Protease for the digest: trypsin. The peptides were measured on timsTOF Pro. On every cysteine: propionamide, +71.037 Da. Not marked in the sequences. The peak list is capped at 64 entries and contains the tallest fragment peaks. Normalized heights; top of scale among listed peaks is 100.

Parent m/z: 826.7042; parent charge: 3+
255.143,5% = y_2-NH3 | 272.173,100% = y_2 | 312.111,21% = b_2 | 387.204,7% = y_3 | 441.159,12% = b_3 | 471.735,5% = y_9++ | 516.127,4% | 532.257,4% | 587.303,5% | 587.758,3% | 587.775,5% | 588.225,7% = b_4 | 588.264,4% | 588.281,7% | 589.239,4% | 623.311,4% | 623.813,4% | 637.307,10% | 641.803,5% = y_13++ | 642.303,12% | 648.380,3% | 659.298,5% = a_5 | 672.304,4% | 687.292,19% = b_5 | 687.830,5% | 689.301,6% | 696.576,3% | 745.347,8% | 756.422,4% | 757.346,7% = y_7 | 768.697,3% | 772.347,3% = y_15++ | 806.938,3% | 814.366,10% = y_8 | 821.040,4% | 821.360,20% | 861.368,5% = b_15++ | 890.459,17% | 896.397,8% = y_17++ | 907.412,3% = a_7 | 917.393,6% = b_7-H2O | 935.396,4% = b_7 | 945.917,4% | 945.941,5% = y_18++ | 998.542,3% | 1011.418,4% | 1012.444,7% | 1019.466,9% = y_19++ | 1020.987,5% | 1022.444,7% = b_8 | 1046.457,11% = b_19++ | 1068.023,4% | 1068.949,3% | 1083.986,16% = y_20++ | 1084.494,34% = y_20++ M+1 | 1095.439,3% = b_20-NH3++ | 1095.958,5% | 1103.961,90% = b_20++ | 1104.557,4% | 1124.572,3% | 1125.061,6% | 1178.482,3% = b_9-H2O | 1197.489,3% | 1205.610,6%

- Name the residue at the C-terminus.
  Arginine, R.

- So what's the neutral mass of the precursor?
  2477.091 Da. Working: subtract the proton mass 1.00728 from the m/z, then multiply by 3.

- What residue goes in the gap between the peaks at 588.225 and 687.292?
  The gap amounts to 99.067; the matching residue is valine (V) at residue mass 99.068.

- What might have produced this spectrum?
  CHEFVTFSCPGADKGPASDDPR (very high, 99%)

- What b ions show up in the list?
  b2, b3, b4, b5, b7, b8, b15, b19 and b20.

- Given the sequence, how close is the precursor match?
  Since the calculated m/z is 826.6986, the error works out to +6.8 ppm.

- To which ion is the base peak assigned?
  What appears at m/z 272.173 is y_2, namely the last 2 residues (PR), charge 1+.